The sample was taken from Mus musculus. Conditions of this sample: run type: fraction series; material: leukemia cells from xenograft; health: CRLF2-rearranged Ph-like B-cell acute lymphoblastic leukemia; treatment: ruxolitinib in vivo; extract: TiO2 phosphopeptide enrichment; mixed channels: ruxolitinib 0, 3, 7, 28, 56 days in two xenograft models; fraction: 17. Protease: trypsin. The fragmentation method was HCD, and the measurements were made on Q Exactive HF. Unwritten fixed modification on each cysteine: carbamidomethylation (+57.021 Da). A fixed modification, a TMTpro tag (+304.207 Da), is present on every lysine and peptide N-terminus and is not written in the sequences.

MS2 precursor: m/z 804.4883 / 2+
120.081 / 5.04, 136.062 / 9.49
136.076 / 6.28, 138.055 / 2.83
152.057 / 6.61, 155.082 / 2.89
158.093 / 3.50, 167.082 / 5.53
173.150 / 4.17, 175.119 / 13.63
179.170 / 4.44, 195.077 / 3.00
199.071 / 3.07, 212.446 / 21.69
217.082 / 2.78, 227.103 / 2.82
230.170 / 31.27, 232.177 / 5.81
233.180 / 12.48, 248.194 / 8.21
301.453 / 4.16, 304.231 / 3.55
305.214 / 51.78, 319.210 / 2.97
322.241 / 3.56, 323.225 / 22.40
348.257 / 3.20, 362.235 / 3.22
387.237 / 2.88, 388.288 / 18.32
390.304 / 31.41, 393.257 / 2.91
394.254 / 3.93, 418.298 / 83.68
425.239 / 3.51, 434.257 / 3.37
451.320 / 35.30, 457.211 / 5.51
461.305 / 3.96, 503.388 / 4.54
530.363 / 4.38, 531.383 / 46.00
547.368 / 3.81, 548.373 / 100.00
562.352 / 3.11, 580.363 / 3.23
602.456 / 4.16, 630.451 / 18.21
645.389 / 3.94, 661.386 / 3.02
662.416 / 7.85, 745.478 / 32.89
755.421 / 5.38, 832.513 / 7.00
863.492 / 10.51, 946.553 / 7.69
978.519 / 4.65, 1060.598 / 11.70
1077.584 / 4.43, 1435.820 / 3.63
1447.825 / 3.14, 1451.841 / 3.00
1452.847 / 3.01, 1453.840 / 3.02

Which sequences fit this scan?
1. LLVDSNNPK | 0.99

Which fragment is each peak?
305.214 whole tag | 390.304 a1 | 418.298 b1 | 451.320 y1 | 503.388 a2 | 530.363 y2-18 | 531.383 b2 | 548.373 y2 | 602.456 a3 | 630.451 b3 | 645.389 y3-17 | 662.416 y3 | 745.478 b4 | 832.513 b5 | 863.492 y5 | 946.553 b6 | 978.519 y6 | 1060.598 b7 | 1077.584 y7

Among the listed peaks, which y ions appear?
y1, y2, y3, y5, y6 and y7.

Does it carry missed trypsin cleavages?
Zero.

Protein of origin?
DNA-directed RNA polymerase II subunit RPB1 (Polr2a, P08775), residues 117 to 125.